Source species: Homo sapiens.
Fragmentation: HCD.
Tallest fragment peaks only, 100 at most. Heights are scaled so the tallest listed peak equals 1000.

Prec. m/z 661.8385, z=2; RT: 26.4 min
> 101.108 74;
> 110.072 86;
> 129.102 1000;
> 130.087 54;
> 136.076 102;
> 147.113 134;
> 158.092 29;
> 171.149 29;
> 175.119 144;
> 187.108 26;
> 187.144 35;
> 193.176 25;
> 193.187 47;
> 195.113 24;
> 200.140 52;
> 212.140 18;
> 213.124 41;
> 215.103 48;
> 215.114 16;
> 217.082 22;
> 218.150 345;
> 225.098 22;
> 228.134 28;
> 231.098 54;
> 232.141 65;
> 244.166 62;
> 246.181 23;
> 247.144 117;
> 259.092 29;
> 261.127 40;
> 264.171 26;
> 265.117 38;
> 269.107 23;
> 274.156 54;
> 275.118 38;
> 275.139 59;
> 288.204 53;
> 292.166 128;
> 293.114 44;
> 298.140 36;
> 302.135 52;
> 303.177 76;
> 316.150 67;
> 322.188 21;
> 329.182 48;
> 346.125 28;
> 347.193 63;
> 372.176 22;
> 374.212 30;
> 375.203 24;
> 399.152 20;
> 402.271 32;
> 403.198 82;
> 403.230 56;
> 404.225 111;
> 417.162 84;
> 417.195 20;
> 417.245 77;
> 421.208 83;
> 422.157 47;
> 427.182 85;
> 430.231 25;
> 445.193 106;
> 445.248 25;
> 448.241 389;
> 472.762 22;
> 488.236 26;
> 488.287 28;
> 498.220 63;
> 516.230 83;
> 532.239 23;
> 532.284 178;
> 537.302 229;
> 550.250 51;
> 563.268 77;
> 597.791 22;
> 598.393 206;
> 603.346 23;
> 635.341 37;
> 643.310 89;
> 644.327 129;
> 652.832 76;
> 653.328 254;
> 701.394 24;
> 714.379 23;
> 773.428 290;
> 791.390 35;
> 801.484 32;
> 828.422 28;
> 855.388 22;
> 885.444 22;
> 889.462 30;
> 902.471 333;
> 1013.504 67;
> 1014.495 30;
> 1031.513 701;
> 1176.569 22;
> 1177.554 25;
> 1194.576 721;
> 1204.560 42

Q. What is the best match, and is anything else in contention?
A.
1. KYEELQQTAGR, 99%

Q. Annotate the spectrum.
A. 101.108 (a_1) | 136.076 (Imm-Y) | 158.092 (y_1-NH3) | 175.119 (y_1) | 215.114 (y_2-NH3) | 231.098 (internal EE-CO) | 232.141 (y_2) | 259.092 (internal EE) | 264.171 (a_2) | 265.117 (internal YE-CO) | 274.156 (b_2-H2O) | 275.139 (b_2-NH3) | 292.166 (b_2) | 293.114 (internal YE) | 303.177 (y_3) | 372.176 (internal EEL) | 403.198 (b_3-H2O) | 404.225 (y_4) | 421.208 (b_3) | 422.157 (internal YEE) | 532.239 (b_4-H2O) | 532.284 (y_5) | 550.250 (b_4) | 597.791 (y_10++) | 643.310 (y_6-NH3) | 652.832 (p-H2O++) | 653.328 (p-NH3++) | 773.428 (y_7) | 791.390 (b_6) | 885.444 (y_8-NH3) | 902.471 (y_8) | 1013.504 (y_9-H2O) | 1031.513 (y_9) | 1176.569 (y_10-H2O) | 1177.554 (y_10-NH3) | 1194.576 (y_10)

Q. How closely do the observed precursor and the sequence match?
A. The calculated m/z comes out at 661.8386, for an error of -0.1 ppm.

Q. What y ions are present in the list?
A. y1, y2, y3, y4, y5, y7, y8, y9 and y10.

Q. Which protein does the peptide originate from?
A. Keratin, type II cytoskeletal 5 (KRT5, P13647), residues 364 to 374.